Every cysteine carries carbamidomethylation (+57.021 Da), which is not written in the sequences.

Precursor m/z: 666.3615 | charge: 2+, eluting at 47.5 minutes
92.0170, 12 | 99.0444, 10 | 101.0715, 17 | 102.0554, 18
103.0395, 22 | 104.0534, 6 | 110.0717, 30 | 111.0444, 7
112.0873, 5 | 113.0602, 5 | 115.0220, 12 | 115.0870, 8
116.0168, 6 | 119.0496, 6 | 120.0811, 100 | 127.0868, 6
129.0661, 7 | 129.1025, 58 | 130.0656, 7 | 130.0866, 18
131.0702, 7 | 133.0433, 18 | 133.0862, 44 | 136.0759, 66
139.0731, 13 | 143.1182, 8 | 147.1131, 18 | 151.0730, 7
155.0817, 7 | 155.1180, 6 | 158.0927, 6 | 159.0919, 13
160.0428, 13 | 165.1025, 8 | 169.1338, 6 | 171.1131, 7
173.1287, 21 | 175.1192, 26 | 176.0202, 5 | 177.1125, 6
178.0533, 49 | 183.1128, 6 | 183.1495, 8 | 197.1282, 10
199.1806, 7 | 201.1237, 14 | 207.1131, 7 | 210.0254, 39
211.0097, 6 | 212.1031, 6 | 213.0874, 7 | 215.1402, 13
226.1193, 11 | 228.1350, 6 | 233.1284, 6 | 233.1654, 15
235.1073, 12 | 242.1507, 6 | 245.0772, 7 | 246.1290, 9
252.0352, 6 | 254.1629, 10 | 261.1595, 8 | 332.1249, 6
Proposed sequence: LFEFVGHDVLR
P(correct): 40%
Precursor neutral mass: 1330.708 Da
Explained peaks: 102.0554 imm E, 110.0717 imm H, 112.0873 imm R-NH3, 120.0811 imm F, 158.0927 y(1)-NH3, 175.1192 y(1), 233.1654 a(2), 261.1595 b(2)

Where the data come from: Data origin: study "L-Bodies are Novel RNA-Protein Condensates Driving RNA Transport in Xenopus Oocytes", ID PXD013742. The sample comes from Xenopus laevis. Proteins were digested with trypsin. The instrument in this experiment was Q Exactive.